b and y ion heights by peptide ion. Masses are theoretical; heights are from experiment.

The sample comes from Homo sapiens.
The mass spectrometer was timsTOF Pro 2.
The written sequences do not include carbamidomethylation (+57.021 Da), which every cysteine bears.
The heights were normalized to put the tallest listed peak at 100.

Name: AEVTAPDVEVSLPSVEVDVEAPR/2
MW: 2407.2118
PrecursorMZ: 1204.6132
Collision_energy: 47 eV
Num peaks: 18
272.17 64 y2
300.16 40 b3
343.21 65 y3
472.24 100 b5
472.25 52 y4
571.32 95 y5
686.35 27 y6
783.39 14 b8
785.42 13 y7
912.43 34 b9
1011.50 49 b10
1013.53 29 y9
1197.61 67 y11
1211.62 28 b12
1310.70 34 y12
1397.73 25 y13
1494.77 52 b15
1496.80 54 y14

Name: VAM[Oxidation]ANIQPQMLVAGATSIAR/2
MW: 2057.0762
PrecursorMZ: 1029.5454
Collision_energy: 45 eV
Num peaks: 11
389.19 14 b4
503.23 50 b5
547.32 24 y5
616.31 89 b6
675.38 75 y7
744.37 100 b7
746.42 22 y8
841.42 34 b8
958.57 55 y10
1314.72 41 y13
1442.78 11 y14

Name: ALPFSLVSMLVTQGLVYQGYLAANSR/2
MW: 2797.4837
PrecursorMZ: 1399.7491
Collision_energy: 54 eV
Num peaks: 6
518.27 100 y5
728.43 23 b7
851.44 91 y8
979.50 23 y9
1158.66 26 b11
1387.77 49 b13